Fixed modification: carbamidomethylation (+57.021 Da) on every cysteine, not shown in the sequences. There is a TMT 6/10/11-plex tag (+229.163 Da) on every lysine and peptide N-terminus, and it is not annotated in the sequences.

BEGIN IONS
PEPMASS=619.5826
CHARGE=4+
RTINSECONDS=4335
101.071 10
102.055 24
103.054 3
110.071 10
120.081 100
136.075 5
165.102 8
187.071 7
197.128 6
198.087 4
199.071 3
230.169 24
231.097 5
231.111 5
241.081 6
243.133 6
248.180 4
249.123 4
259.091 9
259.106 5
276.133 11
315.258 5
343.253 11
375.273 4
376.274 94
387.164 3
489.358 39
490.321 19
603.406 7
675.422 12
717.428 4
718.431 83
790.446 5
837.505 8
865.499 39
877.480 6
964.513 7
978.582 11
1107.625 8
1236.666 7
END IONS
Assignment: LFLDFLEEFQSSDGEIK (confidence 99%)
Modified residues: only the fixed ones | Elemental formula: C109[13C]8H177N21[15N]2O35 | Share of listed intensity explained: 89% | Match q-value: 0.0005 | Protein: DNA replication licensing factor MCM6 (MCM6, Q14566) | Protein positions: 29-45 | Taxon: Homo sapiens
Ion assignments: 101.071 -> immonium Q; 102.055 -> immonium E; 120.081 -> immonium F; 187.071 -> GE internal; 230.169 -> intact tag; 231.097 -> EE-CO internal; 241.081 -> EE-H2O internal; 243.133 -> LE internal; 259.091 -> EE internal; 276.133 -> FQ internal; 315.258 -> a1; 343.253 -> b1; 376.274 -> y1; 489.358 -> y2; 490.321 -> b2; 603.406 -> b3; 675.422 -> y4; 718.431 -> b4; 790.446 -> y5; 837.505 -> a5; 865.499 -> b5; 877.480 -> y6; 964.513 -> y7; 978.582 -> b6; 1107.625 -> b7; 1236.666 -> b8

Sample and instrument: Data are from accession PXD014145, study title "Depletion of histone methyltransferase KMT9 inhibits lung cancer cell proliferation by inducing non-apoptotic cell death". Species: Homo sapiens. Digested with trypsin. Data were collected with HCD fragmentation on Q Exactive.